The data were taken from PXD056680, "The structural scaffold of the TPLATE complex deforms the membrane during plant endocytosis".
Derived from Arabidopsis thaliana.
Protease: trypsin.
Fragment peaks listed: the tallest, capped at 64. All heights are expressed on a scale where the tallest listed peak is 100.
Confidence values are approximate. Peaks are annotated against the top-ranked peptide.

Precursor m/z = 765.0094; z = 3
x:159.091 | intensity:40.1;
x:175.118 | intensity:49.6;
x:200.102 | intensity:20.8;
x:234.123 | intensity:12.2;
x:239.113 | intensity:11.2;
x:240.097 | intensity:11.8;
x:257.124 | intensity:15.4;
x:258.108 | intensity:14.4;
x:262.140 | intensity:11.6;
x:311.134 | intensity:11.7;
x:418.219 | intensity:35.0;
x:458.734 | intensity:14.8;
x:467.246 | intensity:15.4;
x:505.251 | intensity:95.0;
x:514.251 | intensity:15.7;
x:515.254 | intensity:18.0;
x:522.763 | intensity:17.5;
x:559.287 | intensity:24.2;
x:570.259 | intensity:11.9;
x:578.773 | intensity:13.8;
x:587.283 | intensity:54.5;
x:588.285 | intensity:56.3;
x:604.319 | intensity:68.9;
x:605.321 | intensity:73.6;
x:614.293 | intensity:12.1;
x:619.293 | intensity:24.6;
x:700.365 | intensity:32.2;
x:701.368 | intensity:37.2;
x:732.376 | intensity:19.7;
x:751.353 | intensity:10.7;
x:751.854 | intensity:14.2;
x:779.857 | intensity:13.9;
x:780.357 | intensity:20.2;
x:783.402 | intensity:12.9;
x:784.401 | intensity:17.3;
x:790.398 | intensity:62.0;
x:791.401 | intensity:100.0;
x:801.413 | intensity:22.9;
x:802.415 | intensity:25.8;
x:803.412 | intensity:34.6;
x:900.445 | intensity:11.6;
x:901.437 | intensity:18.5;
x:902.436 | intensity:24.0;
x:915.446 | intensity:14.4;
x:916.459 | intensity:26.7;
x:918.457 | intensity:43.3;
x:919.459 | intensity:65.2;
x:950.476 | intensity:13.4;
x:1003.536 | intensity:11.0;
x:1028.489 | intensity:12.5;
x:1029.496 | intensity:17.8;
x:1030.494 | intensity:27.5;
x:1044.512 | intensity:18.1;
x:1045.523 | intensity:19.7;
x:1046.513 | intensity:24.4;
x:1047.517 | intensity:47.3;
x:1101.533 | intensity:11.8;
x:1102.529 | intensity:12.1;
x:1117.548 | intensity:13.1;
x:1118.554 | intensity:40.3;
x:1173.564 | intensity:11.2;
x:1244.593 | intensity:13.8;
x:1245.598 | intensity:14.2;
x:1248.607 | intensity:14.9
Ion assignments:
- 262.140: y2+ +DK
- 619.293: y5+ +LDE
- 732.376: y6+ +I
- 803.412: y7+ +A
- 950.476: y8+ +F
- 588.285: y10++ +D(-18.01)Q
- 751.353: y13++ +PND
- 779.857: y14++ +G
- 751.854: y13++ isotope
- 780.357: y14++ isotope
Potential peptides:
* GC(+57.02)DAAFIGPNDD(-18.01)QFAILDEDK (prob. 0.20)
* GC(+57.02)DAAFIGPND(-18.01)DQFAILDEDK (prob. 0.20)
* another sequence or form (prob. 0.60)
Precursor neutral mass: 2292.006 Da